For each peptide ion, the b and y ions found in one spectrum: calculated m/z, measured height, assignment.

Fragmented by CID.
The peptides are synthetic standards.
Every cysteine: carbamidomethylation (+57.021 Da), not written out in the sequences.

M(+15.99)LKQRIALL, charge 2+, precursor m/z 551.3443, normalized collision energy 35
970.587,0.02 <b8>;
954.646,0.02 <y8>;
857.503,0.11 <b7>;
841.562,0.26 <y7>;
786.465,0.08 <b6>;
713.467,0.45 <y6>;
673.381,0.05 <b5>;
585.408,0.16 <y5>;
517.280,0.04 <b4>;
485.797,1.00 <b8^2+>;
477.827,0.08 <y8^2+>;
429.307,0.51 <y4>;
421.285,0.32 <y7^2+>;
393.736,0.12 <b6^2+>;
389.222,0.06 <b3>;
357.237,0.02 <y6^2+>;
337.194,0.08 <b5^2+>;
316.223,0.01 <y3>;
261.127,0.09 <b2>;
245.186,0.08 <y2>

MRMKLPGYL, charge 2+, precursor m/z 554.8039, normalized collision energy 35
977.560,0.02 <y8>;
821.459,0.03 <y7>;
814.443,0.09 <b7>;
757.421,0.02 <b6>;
690.419,0.04 <y6>;
660.368,0.58 <b5>;
562.324,0.03 <y5>;
547.284,0.13 <b4>;
489.257,1.00 <b8^2+>;
449.239,0.55 <y4>;
419.189,0.03 <b3>;
407.725,0.04 <b7^2+>;
379.214,0.03 <b6^2+>;
352.187,0.02 <y3>;
295.165,0.13 <y2>;
288.149,0.06 <b2>

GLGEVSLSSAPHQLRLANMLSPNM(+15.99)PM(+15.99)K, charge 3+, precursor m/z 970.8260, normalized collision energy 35
1382.683,0.02 <b26^2+>;
1378.653,0.05 <y12>;
1376.717,0.05 <b14>;
1370.683,0.07 <y25^2+>;
1309.165,0.05 <b25^2+>;
1277.651,0.26 <y23^2+>;
1265.569,0.05 <y11>;
1263.633,0.07 <b13>;
1260.639,0.12 <b24^2+>;
1228.116,0.86 <y22^2+>;
1194.532,0.10 <y10>;
1187.121,0.07 <b23^2+>;
1184.600,0.38 <y21^2+>;
1135.574,0.07 <b12>;
1130.099,0.12 <b22^2+>;
1128.058,1.00 <y20^2+>;
1084.542,0.52 <y19^2+>;
1081.573,0.21 <b21^2+>;
1080.489,0.07 <y9>;
1041.026,0.36 <y18^2+>;
1038.057,0.24 <b20^2+>;
1005.508,0.69 <y17^2+>;
998.515,0.05 <b11>;
981.515,0.05 <b19^2+>;
956.981,0.14 <y16^2+>;
915.995,0.12 <b18^2+>;
901.463,0.12 <b10>;
888.452,0.10 <y15^2+>;
858.973,0.12 <b17^2+>;
836.364,0.17 <y7>;
830.425,0.07 <b9>;
824.423,0.12 <y14^2+>;
823.455,0.10 <b16^2+>;
767.881,0.10 <y13^2+>;
766.913,0.07 <b15^2+>;
749.332,0.17 <y6>;
743.393,0.05 <b8>;
689.830,0.02 <y12^2+>;
656.361,0.07 <b7>;
633.288,0.02 <y11^2+>;
543.277,0.05 <b6>;
540.748,0.05 <y9^2+>;
456.245,0.07 <b5>;
391.201,0.05 <y3>;
357.177,0.02 <b4>

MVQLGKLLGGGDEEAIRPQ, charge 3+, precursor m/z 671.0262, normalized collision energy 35
1298.677,0.02 <b13>;
1169.635,0.01 <b12>;
1128.528,0.05 <y11>;
1071.506,0.02 <y10>;
1054.608,0.04 <b11>;
1014.485,0.02 <y9>;
997.586,0.07 <b10>;
957.464,0.05 <y8>;
940.565,0.17 <b9>;
933.001,0.19 <b18^2+>;
890.981,0.67 <y17^2+>;
884.475,1.00 <b17^2+>;
883.543,0.40 <b8>;
842.437,0.15 <y7>;
826.952,0.60 <y16^2+>;
806.424,0.29 <b16^2+>;
770.459,0.79 <b7>;
749.882,0.27 <b15^2+>;
741.899,0.15 <y14^2+>;
714.364,0.34 <b14^2+>;
713.394,0.35 <y6>;
657.375,0.09 <b6>;
649.842,0.39 <b13^2+>;
621.310,0.13 <y12^2+>;
585.321,0.15 <b12^2+>;
584.352,0.33 <y5>;
564.768,0.34 <y11^2+>;
536.257,0.05 <y10^2+>;
529.280,0.05 <b5>;
527.807,0.03 <b11^2+>;
513.314,0.24 <y4>;
507.746,0.06 <y9^2+>;
499.297,0.03 <b10^2+>;
479.235,0.05 <y8^2+>;
472.259,0.09 <b4>;
470.786,0.03 <b9^2+>;
442.275,0.03 <b8^2+>;
421.722,0.02 <y7^2+>;
400.230,0.37 <y3>;
359.175,0.17 <b3>;
357.201,0.03 <y6^2+>;
244.129,0.16 <y2>;
231.116,0.03 <b2>

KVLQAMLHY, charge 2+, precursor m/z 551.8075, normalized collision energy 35
974.513,0.24 <y8>;
921.534,0.05 <b8>;
875.444,0.43 <y7>;
784.475,0.47 <b7>;
762.360,0.12 <y6>;
671.391,0.08 <b6>;
634.302,0.18 <y5>;
563.265,0.06 <y4>;
540.350,0.04 <b5>;
469.313,0.03 <b4>;
461.271,1.00 <b8^2+>;
438.226,0.02 <y7^2+>;
432.224,0.07 <y3>;
341.255,0.05 <b3>;
319.140,0.21 <y2>;
228.171,0.05 <b2>;
182.081,0.01 <y1>

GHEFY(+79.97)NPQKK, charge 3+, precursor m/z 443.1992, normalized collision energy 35
1053.383,0.12 <b8>;
857.392,0.07 <y6>;
828.271,0.32 <b6>;
714.228,0.31 <b5>;
635.784,0.02 <y9^2+>;
614.362,0.10 <y5>;
591.242,0.03 <b9^2+>;
567.255,0.73 <y8^2+>;
527.195,0.03 <b8^2+>;
502.734,1.00 <y7^2+>;
500.319,0.66 <y4>;
471.199,0.33 <b4>;
463.166,0.06 <b7^2+>;
429.199,0.17 <y6^2+>;
414.639,0.18 <b6^2+>;
403.266,0.10 <y3>;
357.618,0.18 <b5^2+>;
324.130,0.28 <b3>;
307.685,0.06 <y5^2+>;
275.208,0.16 <y2>;
250.663,0.27 <y4^2+>;
195.088,0.92 <b2>;
147.113,0.11 <y1>

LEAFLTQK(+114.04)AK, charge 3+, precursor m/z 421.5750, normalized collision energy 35
803.430,0.04 <b7>;
802.478,0.02 <y6>;
689.394,0.07 <y5>;
675.371,0.05 <b6>;
588.346,0.34 <y4>;
575.317,0.40 <y9^2+>;
574.324,0.46 <b5>;
523.287,0.09 <b8^2+>;
510.795,1.00 <y8^2+>;
475.277,0.08 <y7^2+>;
461.239,0.17 <b4>;
460.288,0.40 <y3>;
401.743,0.17 <y6^2+>;
345.201,0.17 <y5^2+>;
314.171,0.13 <b3>;
294.677,0.12 <y4^2+>;
243.134,0.35 <b2>;
230.648,0.04 <y3^2+>;
218.150,0.15 <y2>;
147.113,0.05 <y1>

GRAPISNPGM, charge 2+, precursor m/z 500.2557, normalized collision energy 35
850.453,0.10 <b9>;
786.381,0.03 <y8>;
715.344,0.04 <y7>;
696.379,1.00 <b7>;
582.336,0.09 <b6>;
495.304,0.06 <b5>;
471.745,0.02 <y9^2+>;
425.730,0.35 <b9^2+>;
418.175,0.11 <y4>;
397.219,0.13 <b8^2+>;
382.220,0.01 <b4>;
304.133,0.98 <y3>;
285.167,0.03 <b3>;
214.130,0.02 <b2>;
207.080,0.02 <y2>;
150.058,0.03 <y1>

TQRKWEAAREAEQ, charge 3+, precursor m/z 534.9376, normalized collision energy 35
903.417,0.02 <y8>;
774.374,0.09 <y7>;
728.868,1.00 <b12^2+>;
703.337,0.04 <y6>;
687.350,0.04 <y11^2+>;
664.347,0.12 <b11^2+>;
632.300,0.02 <y5>;
628.828,0.04 <b10^2+>;
564.307,0.02 <b9^2+>;
514.310,0.07 <b4>;
486.257,0.18 <b8^2+>;
452.212,0.02 <y8^2+>;
450.738,0.02 <b7^2+>;
415.219,0.06 <b6^2+>;
350.698,0.05 <b5^2+>;
257.658,0.02 <b4^2+>

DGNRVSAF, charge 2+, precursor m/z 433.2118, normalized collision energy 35
700.337,1.00 <b7>;
693.368,0.04 <y6>;
629.300,0.37 <b6>;
579.325,0.04 <y5>;
542.268,0.32 <b5>;
443.200,0.14 <b4>;
423.224,0.13 <y4>;
375.698,0.04 <y7^2+>;
350.672,0.13 <b7^2+>;
324.155,0.14 <y3>;
237.123,0.30 <y2>;
173.056,0.01 <b2>;
166.086,0.64 <y1>

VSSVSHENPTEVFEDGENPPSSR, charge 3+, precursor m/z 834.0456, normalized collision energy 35
1413.664,0.01 <b13>;
1266.596,0.07 <b12>;
1234.533,0.03 <y11>;
1167.528,0.07 <b11>;
1163.509,0.03 <b22^2+>;
1119.993,0.02 <b21^2+>;
1087.465,0.06 <y10>;
1038.485,0.01 <b10>;
1027.951,0.07 <b19^2+>;
979.424,1.00 <b18^2+>;
958.422,0.10 <y9>;
922.403,0.18 <b17^2+>;
857.881,0.05 <b16^2+>;
843.396,0.07 <y8>;
840.385,0.03 <b8>;
786.374,0.03 <y7>;
771.857,0.11 <b14^2+>;
707.336,0.07 <b13^2+>;
667.305,0.01 <y12^2+>;
657.331,0.16 <y6>;
633.802,0.07 <b12^2+>;
617.770,0.03 <y11^2+>;
584.267,0.07 <b11^2+>;
544.236,0.23 <y10^2+>;
543.289,0.69 <y5>;
446.236,0.04 <y4>

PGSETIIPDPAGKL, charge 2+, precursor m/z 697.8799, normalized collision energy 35
1297.700,0.02 <y13>;
1263.658,0.01 <b13>;
1240.678,0.03 <y12>;
1153.646,0.02 <y11>;
1135.563,0.06 <b12>;
1078.542,0.06 <b11>;
1024.604,0.12 <y10>;
1007.504,0.02 <b10>;
923.556,0.15 <y9>;
910.452,0.54 <b9>;
810.472,0.48 <y8>;
795.425,0.04 <b8>;
649.354,0.04 <y13^2+>;
632.333,0.05 <b13^2+>;
620.843,0.03 <y12^2+>;
600.335,0.06 <y6>;
585.288,0.30 <b6>;
577.327,0.02 <y11^2+>;
485.308,1.00 <y5>;
472.204,0.07 <b5>;
462.282,0.01 <y9^2+>;
388.255,0.02 <y4>;
371.156,0.14 <b4>;
317.218,0.04 <y3>;
260.197,0.02 <y2>;
242.114,0.02 <b3>

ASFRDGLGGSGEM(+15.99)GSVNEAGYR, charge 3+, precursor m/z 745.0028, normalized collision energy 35
1425.606,0.01 <b15>;
1338.574,0.01 <b14>;
1285.548,0.03 <y12>;
1281.553,0.05 <b13>;
1228.526,0.02 <y11>;
1134.517,0.18 <b12>;
1099.484,0.22 <y10>;
1081.482,0.03 <y21^2+>;
1037.966,0.03 <y20^2+>;
1029.945,0.20 <b21^2+>;
1005.475,0.08 <b11>;
964.432,0.07 <y19^2+>;
952.448,0.54 <y9>;
948.453,0.27 <b10>;
919.902,0.26 <b19^2+>;
895.427,0.17 <y8>;
886.381,0.09 <y18^2+>;
884.384,0.33 <b18^2+>;
861.421,0.14 <b9>;
828.868,0.06 <y17^2+>;
819.862,0.11 <b17^2+>;
808.395,0.33 <y7>;
804.400,0.17 <b8>;
800.357,0.05 <y16^2+>;
762.841,0.15 <b16^2+>;
747.378,0.03 <b7>;
715.304,0.24 <y14^2+>;
713.307,0.43 <b15^2+>;
709.326,1.00 <y6>;
686.794,0.19 <y13^2+>;
669.791,0.14 <b14^2+>;
643.278,0.25 <y12^2+>;
641.280,0.39 <b13^2+>;
634.294,0.17 <b6>;
614.767,0.11 <y11^2+>;
595.283,0.21 <y5>;
577.273,0.10 <b5>;
567.762,0.17 <b12^2+>;
550.245,0.29 <y10^2+>;
503.241,0.04 <b11^2+>;
476.728,0.03 <y9^2+>;
474.730,0.02 <b10^2+>;
466.241,0.34 <y4>;
462.246,0.06 <b4>;
448.217,0.01 <y8^2+>;
431.214,0.02 <b9^2+>;
404.701,0.03 <y7^2+>;
402.704,0.02 <b8^2+>;
395.204,0.25 <y3>;
338.182,0.06 <y2>